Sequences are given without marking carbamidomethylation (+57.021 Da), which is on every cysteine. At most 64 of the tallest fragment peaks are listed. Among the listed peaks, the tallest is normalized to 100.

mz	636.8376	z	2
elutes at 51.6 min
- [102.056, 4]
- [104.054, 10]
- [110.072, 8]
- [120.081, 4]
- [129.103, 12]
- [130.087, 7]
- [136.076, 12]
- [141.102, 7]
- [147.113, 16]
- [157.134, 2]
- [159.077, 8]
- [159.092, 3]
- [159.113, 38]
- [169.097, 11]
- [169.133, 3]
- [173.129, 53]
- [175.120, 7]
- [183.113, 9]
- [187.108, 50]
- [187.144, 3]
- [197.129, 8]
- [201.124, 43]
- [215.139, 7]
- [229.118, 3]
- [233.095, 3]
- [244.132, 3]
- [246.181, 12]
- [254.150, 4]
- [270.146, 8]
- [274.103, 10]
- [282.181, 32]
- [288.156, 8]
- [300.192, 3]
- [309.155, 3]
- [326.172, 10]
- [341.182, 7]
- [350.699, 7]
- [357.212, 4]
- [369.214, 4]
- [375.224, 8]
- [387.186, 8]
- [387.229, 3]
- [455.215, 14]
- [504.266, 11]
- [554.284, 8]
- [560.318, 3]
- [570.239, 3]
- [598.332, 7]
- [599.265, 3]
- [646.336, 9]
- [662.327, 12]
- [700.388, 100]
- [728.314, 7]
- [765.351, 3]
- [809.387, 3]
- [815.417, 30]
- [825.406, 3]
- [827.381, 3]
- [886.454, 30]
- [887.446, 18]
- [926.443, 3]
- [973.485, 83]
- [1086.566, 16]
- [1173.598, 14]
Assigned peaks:
Imm-E: 102.056
y_1-18: 129.103
y_1-17: 130.087
y_1: 147.113
int. SA: 159.077
a_2: 159.113
b_2-18: 169.097
int. PV-28: 169.133
int. SL-28: 173.129
int. SL-18: 183.113
b_2: 187.108
int. PV: 197.129
int. SL: 201.124
int. VE: 229.118
y_2: 246.181
int. SLS-18: 270.146
int. SAD: 274.103
b_3-18: 282.181
int. SLS: 288.156
b_3: 300.192
int. PVE: 326.172
y_6^2: 350.699
y_3-18: 357.212
b_4-18: 369.214
y_3: 375.224
int. LSAD: 387.186
int. PVEE: 455.215
y_4: 504.266
int. PVEEV: 554.284
y_6: 700.388
y_7: 815.417
y_8: 886.454
y_9: 973.485
y_10: 1086.566
y_11: 1173.598
Match: VSLSADPVEEVK
Conf.: secure
Modifications: none
Molecular formula: C55H93N13O21
Share of listed intensity explained: 81%
Taxon: Paracoccus denitrificans

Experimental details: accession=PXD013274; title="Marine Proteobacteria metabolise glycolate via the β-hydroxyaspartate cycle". Origin (species): Paracoccus denitrificans PD1222. The protease here was trypsin. Run on Q Exactive.